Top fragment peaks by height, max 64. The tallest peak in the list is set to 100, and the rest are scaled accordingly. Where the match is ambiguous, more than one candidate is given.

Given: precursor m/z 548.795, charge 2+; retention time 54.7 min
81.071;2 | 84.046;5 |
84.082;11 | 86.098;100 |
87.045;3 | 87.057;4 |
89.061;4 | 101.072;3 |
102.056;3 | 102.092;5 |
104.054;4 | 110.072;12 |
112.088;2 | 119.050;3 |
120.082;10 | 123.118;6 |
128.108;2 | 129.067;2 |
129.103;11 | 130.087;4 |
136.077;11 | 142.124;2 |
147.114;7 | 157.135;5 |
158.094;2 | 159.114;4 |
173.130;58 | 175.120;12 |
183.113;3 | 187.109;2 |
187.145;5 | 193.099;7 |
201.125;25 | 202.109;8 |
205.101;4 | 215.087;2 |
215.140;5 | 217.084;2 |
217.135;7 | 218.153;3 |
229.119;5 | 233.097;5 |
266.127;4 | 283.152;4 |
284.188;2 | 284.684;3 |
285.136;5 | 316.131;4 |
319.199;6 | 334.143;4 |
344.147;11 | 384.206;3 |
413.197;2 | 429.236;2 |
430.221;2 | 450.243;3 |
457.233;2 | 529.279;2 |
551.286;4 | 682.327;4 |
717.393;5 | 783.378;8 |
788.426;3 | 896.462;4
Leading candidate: SLLTMTMTAK [confident, 99%]
Chemical formula: C46H85N11O15S2
Observed mass: 1095.575 Da
Peak labels: {"K-NH3 immonium": 84.082, "L/I immonium": 86.098, "M immonium": 104.054, "y(1)-H2O": 129.103, "y(1)-NH3": 130.087, "y(1)": 147.114, "a(2)": 173.130, "b(2)-H2O": 183.113, "int. LT-CO": 187.145, "b(2)": 201.125, "int. TM-CO": 205.101, "int. TM-H2O": 215.087, "int. LT": 215.140, "y(2)": 218.153, "int. TM": 233.097, "y(3)": 319.199, "int. TMT": 334.143, "y(4)": 450.243, "y(5)": 551.286, "y(6)": 682.327, "y(7)": 783.378, "y(8)": 896.462}

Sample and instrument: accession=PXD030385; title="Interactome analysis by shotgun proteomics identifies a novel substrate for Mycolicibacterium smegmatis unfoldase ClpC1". The biological material was derived from Mycolicibacterium smegmatis MC2 155. Sample details: strain: MC2155; treatment: anti-FLAG co-immunoprecipitation. Proteolysis: trypsin. These spectra were measured on Q Exactive.